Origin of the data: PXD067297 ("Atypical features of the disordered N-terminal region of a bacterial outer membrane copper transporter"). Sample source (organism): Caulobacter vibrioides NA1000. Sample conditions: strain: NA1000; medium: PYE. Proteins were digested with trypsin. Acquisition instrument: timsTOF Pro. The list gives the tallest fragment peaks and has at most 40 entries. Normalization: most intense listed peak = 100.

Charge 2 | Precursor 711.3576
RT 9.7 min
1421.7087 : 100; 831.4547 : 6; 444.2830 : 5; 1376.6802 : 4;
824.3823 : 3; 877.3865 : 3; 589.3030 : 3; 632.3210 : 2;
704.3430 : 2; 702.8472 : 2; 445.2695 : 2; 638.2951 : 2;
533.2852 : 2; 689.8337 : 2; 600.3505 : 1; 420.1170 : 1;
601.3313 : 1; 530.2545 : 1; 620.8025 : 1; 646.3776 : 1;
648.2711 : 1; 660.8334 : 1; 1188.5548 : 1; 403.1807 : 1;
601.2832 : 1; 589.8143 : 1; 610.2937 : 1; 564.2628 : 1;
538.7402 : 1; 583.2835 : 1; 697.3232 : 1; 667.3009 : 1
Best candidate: TGSC(+57.02)K(+57.02)GQTTPISK
Confidence in the match: 0.70
Could also be: none
Ion assignments: 444.2830 (y4), 646.3776 (y6), 831.4547 (y8), 632.3210 (y11^2+), 660.8334 (y12^2+), 648.2711 (b6), 877.3865 (b8), 1188.5548 (b11), 638.2951 (b12^2+), 702.8472 (parent-NH3^2+), 1421.7087 (parent)